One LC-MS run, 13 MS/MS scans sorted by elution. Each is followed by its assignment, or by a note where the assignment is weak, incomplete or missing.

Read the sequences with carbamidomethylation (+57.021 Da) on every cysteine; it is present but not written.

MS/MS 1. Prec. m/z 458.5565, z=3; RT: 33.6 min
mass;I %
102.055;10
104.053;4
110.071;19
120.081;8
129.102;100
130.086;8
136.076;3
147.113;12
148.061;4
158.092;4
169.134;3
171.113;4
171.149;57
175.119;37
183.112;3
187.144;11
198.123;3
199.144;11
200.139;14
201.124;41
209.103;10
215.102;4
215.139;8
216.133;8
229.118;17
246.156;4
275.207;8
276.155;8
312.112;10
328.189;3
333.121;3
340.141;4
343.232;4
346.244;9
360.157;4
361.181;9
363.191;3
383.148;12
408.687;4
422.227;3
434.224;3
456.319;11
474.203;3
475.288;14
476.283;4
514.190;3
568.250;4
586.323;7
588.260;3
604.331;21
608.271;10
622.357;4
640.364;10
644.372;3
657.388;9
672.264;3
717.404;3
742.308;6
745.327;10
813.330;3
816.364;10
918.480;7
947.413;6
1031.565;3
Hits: unassigned

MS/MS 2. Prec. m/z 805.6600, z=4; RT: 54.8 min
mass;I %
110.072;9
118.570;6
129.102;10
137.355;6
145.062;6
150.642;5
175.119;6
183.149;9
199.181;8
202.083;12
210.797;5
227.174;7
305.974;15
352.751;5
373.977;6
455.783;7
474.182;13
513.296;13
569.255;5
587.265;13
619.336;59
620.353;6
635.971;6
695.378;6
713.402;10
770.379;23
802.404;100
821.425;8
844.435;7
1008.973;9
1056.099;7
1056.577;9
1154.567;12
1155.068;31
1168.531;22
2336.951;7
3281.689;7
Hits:
1) SGEEALIIPPDAVAVDCKDPDDVVPVGQRR selected as M+2 (90%)
PTMs: only the fixed ones
Elemental formula: C137H225N39O48S
Monoisotopic mass: 3216.6085 Da
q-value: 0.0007
Source protein: Integral membrane protein 2B (ITM2B, Q9Y287)
Peak labels:
  145.062 b2
  175.119 y1
  199.181 int. LI-CO
  227.174 int. LI
  455.783 y8^2
  474.182 b5
  513.296 y9^2
  569.255 b6-H2O
  587.265 b6
  619.336 y11^2
  802.404 y22^3
  1154.567 y21^2
  1155.068 y21^2+i

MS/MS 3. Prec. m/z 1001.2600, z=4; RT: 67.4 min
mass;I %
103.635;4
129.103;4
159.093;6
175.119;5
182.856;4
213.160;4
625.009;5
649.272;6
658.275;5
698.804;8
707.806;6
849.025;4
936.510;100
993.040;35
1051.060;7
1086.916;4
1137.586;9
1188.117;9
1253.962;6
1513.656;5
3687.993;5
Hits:
1) VMDMLHSMGPDTVVITSSDLPSPQGSNYLIVLGSQRR selected as M+1 (60%)
2) something else (40%)
Peak labels:
  175.119 y1
  213.160 int. VI
  649.272 b12-H2O^2
  658.275 b12^2
  698.804 b13-H2O^2
  707.806 b13^2
  936.510 y17^2
  993.040 y18^2
  1137.586 y21^2
  1188.117 y22^2
  1513.656 b14

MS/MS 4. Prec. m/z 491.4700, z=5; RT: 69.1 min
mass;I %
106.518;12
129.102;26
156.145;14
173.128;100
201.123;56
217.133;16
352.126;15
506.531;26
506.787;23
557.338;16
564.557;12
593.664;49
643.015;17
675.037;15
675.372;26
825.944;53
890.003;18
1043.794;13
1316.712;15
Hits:
1) TVEVPFKGDVEHTIRDILGGIR selected as M+2 (60%)
2) something else (40%)
Peak labels:
  173.128 a2
  201.123 b2
  557.338 y10^2
  593.664 y16^3
  675.037 y18^3
  675.372 y18^3+i
  825.944 y15^2

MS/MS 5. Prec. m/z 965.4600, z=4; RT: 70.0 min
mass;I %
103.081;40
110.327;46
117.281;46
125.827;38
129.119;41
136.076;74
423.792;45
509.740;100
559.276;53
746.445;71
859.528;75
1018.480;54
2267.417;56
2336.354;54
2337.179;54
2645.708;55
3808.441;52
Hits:
1) M[Oxidation]ENFRPNIVVTGCDAFEEDTWDELLIGSVEVKK selected as M+2 (60%)
2) something else (40%)
Peak labels:
  509.740 b8^2
  559.276 b9^2
  746.445 y7
  859.528 y8
  1018.480 b8

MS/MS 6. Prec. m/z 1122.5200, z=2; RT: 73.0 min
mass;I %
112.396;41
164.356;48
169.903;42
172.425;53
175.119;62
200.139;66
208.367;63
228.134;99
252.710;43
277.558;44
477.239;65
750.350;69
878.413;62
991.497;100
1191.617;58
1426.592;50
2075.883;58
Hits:
1) NLGNTCFMNSILQCLSNTR selected as M+1 (40%)
2) NLGN[Deamidated]TCFMNSILQCLSNTR (25%)
3) NLGNTCFMN[Deamidated]SILQCLSNTR (20%)
Either deamidation, or the instrument picked a heavier isotope.
Source protein: Ubiquitin carboxyl-terminal hydrolase 2 (USP2, O75604)
Peak labels for the leading candidate:
  175.119 y1
  200.139 a2
  228.134 b2
  477.239 y4
  750.350 y6
  878.413 y7
  991.497 y8
  1191.617 y10

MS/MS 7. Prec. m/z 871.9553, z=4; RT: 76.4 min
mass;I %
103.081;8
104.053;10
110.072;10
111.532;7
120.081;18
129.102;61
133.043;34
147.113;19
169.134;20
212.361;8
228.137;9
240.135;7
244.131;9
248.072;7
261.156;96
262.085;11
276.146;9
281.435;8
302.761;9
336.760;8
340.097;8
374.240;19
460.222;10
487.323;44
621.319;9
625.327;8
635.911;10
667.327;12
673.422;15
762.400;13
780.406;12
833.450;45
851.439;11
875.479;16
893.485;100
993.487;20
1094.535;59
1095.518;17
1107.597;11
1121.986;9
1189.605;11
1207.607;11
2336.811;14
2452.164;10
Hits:
1) [Delta:H(2)C(2)]-LKDHM[Oxidation]LIPVSMSELEKVDGLLTCCSVLINK (30%)
2) something else (70%)
Peak labels:
  104.053 imm. M
  110.072 imm. H
  129.102 y1-H2O
  133.043 imm. C(cam)
  147.113 y1
  244.131 y2-NH3
  248.072 int. CS
  261.156 y2
  262.085 int. TC
  374.240 y3
  460.222 int. CSVL
  487.323 y4
  667.327 b5
  673.422 y6
  762.400 b6-H2O
  780.406 b6
  833.450 y7
  875.479 b7-H2O
  893.485 b7
  993.487 y8
  1094.535 y9
  1189.605 y10-H2O
  1207.607 y10

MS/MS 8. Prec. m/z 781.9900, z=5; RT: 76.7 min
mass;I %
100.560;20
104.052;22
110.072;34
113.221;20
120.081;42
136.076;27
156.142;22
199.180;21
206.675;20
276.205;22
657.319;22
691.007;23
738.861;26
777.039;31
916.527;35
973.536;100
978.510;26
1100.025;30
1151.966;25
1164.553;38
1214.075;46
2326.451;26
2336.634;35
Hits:
1) IASKYDHQAEEDLRNWIEEVTGM[Oxidation]SIGPNFQLGLK selected as M+1 (60%)
2) something else (40%)
Peak labels:
  104.052 imm. M
  110.072 imm. H
  120.081 imm. F
  136.076 imm. Y
  916.527 y8
  973.536 y9
  1100.025 b18^2
  1164.553 b19^2
  1214.075 b20^2

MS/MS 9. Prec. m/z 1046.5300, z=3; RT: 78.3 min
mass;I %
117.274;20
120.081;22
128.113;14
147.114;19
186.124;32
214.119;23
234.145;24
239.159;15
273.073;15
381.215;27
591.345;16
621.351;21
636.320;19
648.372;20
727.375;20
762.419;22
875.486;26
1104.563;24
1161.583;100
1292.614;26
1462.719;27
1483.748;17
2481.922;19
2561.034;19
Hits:
1) NVNCLALDGRWVLYGLMGGGDINGPLFSK selected as M+1 (80%)
2) NVN[Deamidated]CLALDGRWVLYGLMGGGDINGPLFSK (10%)
Either deamidation, or the instrument picked a heavier isotope.
Source protein: Quinone oxidoreductase PIG3 (TP53I3, Q53FA7)
Peak labels for the leading candidate:
  120.081 imm. F
  147.114 y1
  186.124 a2
  214.119 b2
  234.145 y2
  381.215 y3
  591.345 y5
  648.372 y6
  762.419 y7
  875.486 y8
  1104.563 y11
  1161.583 y12
  1292.614 y13
  1462.719 y15

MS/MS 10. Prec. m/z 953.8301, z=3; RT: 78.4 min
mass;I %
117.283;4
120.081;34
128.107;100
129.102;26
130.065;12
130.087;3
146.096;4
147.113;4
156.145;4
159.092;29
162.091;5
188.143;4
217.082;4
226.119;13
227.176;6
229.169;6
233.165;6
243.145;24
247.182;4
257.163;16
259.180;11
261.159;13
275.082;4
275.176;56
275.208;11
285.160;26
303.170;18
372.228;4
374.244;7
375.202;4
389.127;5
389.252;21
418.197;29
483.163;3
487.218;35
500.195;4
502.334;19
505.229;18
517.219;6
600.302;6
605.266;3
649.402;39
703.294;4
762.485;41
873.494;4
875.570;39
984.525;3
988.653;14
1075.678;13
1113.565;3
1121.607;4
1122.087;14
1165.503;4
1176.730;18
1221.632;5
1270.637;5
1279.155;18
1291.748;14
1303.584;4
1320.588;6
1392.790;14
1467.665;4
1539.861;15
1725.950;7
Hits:
1) [Acetyl]-LFDSICNNKWFTDTSIILFLNKK (85%)
2) something else (15%)
PTMs: acetylation on the N-terminus
Elemental formula: C133H203N31O37S
Monoisotopic mass: 2858.4677 Da
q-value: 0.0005
Peak labels:
  120.081 imm. F
  128.107 a1
  129.102 y1-H2O
  130.087 y1-NH3
  147.113 y1
  159.092 imm. W
  217.082 int. TD
  227.176 int. II
  233.165 int. LF-CO
  243.145 int. NK
  261.159 int. LF
  275.082 int. CN
  275.176 a2
  275.208 y2
  285.160 b2-H2O
  303.170 b2
  372.228 y3-NH3
  374.244 int. ILF
  375.202 int. FLN
  389.252 y3
  418.197 b3
  487.218 b4-H2O
  502.334 y4
  505.229 b4
  517.219 int. CNNK
  600.302 b5-H2O
  649.402 y5
  762.485 y6
  875.570 y7
  988.653 y8
  1075.678 y9
  1176.730 y10
  1221.632 y20^2
  1270.637 y21-NH3^2
  1279.155 y21^2
  1291.748 y11
  1303.584 b10-NH3
  1320.588 b10
  1392.790 y12
  1467.665 b11
  1539.861 y13
  1725.950 y14

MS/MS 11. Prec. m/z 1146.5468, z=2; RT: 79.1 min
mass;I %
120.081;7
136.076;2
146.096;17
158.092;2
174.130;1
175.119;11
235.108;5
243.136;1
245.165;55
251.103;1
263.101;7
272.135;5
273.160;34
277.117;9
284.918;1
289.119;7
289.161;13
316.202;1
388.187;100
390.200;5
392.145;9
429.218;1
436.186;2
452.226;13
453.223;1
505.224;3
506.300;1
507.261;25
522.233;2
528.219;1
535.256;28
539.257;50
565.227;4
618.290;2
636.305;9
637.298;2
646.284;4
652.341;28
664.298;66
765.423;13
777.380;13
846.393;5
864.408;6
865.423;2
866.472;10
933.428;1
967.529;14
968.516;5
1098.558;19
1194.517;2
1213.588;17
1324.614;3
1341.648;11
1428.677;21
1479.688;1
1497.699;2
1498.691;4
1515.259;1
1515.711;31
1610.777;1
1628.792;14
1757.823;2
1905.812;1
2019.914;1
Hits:
1) [Delta:H(2)C(2)]-VFDFELSSQDMTTLLSYNR (85%)
2) something else (15%)
PTMs: an acetaldehyde adduct on the N-terminus
Monoisotopic mass: 2291.0780 Da
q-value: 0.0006
Source protein: Aldo-keto reductase family 1 member B1 (AKR1B1, P15121)
Peak labels:
  120.081 imm. F
  136.076 imm. Y
  158.092 y1-NH3
  175.119 y1
  235.108 int. FD-CO
  243.136 int. EL
  245.165 a2
  251.103 int. SY
  263.101 int. FD
  272.135 y2-NH3
  273.160 b2
  277.117 int. FE
  289.161 y2
  388.187 b3
  390.200 int. FEL
  392.145 int. DFE
  452.226 y3
  507.261 a4
  522.233 y4-NH3
  535.256 b4
  539.257 y4
  636.305 a5
  646.284 b5-H2O
  652.341 y5
  664.298 b5
  765.423 y6
  777.380 b6
  864.408 b7
  866.472 y7
  933.428 b8-H2O
  967.529 y8
  1098.558 y9
  1213.588 y10
  1324.614 y11-NH3
  1341.648 y11
  1428.677 y12
  1497.699 y13-H2O
  1498.691 y13-NH3
  1515.711 y13
  1610.777 y14-H2O
  1628.792 y14
  1757.823 y15

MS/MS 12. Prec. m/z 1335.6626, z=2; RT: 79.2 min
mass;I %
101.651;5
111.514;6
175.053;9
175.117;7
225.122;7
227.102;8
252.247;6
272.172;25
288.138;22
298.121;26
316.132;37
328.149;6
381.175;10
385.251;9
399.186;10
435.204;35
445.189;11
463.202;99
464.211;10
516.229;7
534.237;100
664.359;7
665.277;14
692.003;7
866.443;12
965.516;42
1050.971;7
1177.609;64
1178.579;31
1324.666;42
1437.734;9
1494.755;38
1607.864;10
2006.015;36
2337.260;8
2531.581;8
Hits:
1) [Acetyl]-CLFAMPETAIGLFPDVGGGYFLPR (90%)
PTMs: acetylation on the N-terminus
Elemental formula: C125H184N28O33S2
Monoisotopic mass: 2669.3022 Da
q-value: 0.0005
Source protein: 3-hydroxyisobutyryl-CoA hydrolase, mitochondrial (HIBCH, Q6NVY1)
Peak labels:
  175.053 a1
  175.117 y1
  227.102 int. PE
  272.172 y2
  288.138 a2
  298.121 b2-H2O
  316.132 b2
  328.149 int. PET
  385.251 y3
  399.186 int. PETA
  435.204 a3
  445.189 b3-H2O
  463.202 b3
  516.229 b4-H2O
  534.237 b4
  665.277 b5
  866.443 y8
  965.516 y9
  1177.609 y11
  1324.666 y12
  1437.734 y13
  1494.755 y14
  1607.864 y15
  2006.015 y19

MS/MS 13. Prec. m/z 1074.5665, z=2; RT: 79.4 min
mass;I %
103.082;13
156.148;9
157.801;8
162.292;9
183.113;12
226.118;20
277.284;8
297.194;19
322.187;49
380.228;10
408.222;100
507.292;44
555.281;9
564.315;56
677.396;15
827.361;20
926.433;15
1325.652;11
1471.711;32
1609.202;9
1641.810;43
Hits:
1) [Delta:H(2)C(2)]-VGPQVGLFLDAVVFGGEDFR (40%)
2) something else (60%)
Peak labels:
  183.113 b2
  226.118 int. PQ
  322.187 y2
  380.228 a4
  408.222 b4
  507.292 b5
  564.315 b6
  677.396 b7
  827.361 y7
  926.433 y8
  1471.711 y13
  1641.810 y15

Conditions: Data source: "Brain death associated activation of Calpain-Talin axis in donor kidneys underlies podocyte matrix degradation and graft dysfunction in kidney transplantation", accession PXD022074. The specimen is from Homo sapiens. Conditions of this sample: run type: fraction series; material: kidney cortex biopsy, pooled; fraction: gel slice 16. The sample was digested using trypsin. Acquisition instrument: Q Exactive HF.